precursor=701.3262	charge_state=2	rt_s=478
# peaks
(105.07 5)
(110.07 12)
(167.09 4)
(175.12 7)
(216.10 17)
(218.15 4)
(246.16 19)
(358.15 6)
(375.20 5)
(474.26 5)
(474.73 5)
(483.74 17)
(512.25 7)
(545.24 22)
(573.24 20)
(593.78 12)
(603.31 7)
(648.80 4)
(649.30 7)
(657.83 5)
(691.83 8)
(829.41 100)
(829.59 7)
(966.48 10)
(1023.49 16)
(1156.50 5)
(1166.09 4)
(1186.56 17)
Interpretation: SQYGHPEEVEAR
Match confidence: very strong, 99%
Next best: none
Calculated mass: 1400.6321 Da
Error: +4.1 ppm
Backbone bonds with an ion: 8 of 11
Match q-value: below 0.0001
Precursor neutral mass: 1400.638 Da
Peaks accounted for:
- 110.07: immonium H
- 175.12: y1
- 216.10: b2
- 246.16: y2
- 358.15: internal YGH
- 375.20: y3
- 474.73: y8-H2O(2+)
- 483.74: y8(2+)
- 512.25: y9(2+)
- 573.24: b5
- 593.78: y10(2+)
- 603.31: y5
- 648.80: y11-H2O(2+)
- 649.30: y11-NH3(2+)
- 829.41: y7
- 966.48: y8
- 1023.49: y9
- 1156.50: b10
- 1186.56: y10

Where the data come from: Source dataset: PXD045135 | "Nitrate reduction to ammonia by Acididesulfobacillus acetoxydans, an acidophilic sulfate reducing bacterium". Sample species: Acididesulfobacillus acetoxydans. Sample details: strain: DSM 29876; material: cells; medium: anoxic basal medium with glycerol and yeast extract; time: mid-exponential phase; treatment: sulfate as electron acceptor (20 mM sulfate). The protease here was trypsin. Acquisition details: instrument Orbitrap Exploris 480, fragmentation HCD.